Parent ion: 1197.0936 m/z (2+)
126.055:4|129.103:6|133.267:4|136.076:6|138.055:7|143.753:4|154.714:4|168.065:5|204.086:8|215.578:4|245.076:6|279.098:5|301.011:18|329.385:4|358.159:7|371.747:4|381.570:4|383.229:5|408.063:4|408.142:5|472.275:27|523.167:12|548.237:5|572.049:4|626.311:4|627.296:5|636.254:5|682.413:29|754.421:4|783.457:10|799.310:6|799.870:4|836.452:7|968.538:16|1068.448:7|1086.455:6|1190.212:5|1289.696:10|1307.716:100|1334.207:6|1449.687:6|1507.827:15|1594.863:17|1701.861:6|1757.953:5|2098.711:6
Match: IDEYDYSK[Lactyl]PLEGQTPLPVEK
Est. probability: 0.40
Fragment matches:
126.055:4 ?|129.103:6 y(1)-H2O|133.267:4 ?|136.076:6 imm(Y)|138.055:7 ?|143.753:4 ?|154.714:4 ?|168.065:5 ?|204.086:8 ?|215.578:4 ?|245.076:6 internal DE|279.098:5 internal YD|301.011:18 ?|329.385:4 ?|358.159:7 b(3)|371.747:4 ?|381.570:4 ?|383.229:5 ?|408.063:4 ?|408.142:5 ?|472.275:27 y(4)|523.167:12 internal DEYD|548.237:5 ?|572.049:4 ?|626.311:4 internal PLEGQT|627.296:5 ?|636.254:5 b(5)|682.413:29 y(6)|754.421:4 y(13)++|783.457:10 y(7)|799.310:6 b(6)|799.870:4 ?|836.452:7 ?|968.538:16 y(9)|1068.448:7 b(8)-H2O|1086.455:6 b(8)|1190.212:5 ?|1289.696:10 y(12)-H2O|1307.716:100 y(12)|1334.207:6 ?|1449.687:6 ?|1507.827:15 y(13)|1594.863:17 y(14)|1701.861:6 ?|1757.953:5 ?|2098.711:6 ?

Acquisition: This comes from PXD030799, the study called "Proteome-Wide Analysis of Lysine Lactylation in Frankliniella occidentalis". Organism of origin: Frankliniella sp. BIOUG14947-G11. Survey of lysine lactylation across the proteome of the western flower thrips, a vector of plant viruses. Whole thrips proteins were digested and lactylated peptides were enriched with an anti-lactyllysine antibody; there are no experimental groups. Proteins were digested with trypsin. The measurements used Q Exactive HF as the mass spectrometer and HCD for fragmentation.